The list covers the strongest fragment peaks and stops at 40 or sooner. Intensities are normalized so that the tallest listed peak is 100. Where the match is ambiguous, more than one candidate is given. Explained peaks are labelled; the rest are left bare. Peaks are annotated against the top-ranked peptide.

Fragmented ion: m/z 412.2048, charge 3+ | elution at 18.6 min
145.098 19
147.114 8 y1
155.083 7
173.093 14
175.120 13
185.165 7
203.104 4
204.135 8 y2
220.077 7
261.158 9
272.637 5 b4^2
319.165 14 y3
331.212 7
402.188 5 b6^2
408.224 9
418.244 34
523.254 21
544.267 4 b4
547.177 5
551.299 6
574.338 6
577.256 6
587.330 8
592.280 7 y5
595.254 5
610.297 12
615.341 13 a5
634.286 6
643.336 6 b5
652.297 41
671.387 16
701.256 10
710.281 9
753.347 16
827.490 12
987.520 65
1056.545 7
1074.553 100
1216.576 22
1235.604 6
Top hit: YRHSVC(cam)IN(deam)GK - 0.90
Modified residues: carbamidomethylation on C6 and deamidation on N8; Molecular formula: C52H83N17O16S; Precursor error: +0.1 ppm; Intensity explained: 12%; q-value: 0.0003; Taxon: Homo sapiens

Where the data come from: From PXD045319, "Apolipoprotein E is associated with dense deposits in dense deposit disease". Organism of origin: Homo sapiens. Sample details: material: laser-microdissected glomeruli (FFPE kidney biopsy); clinical group: dense deposit disease. The sample was digested using trypsin.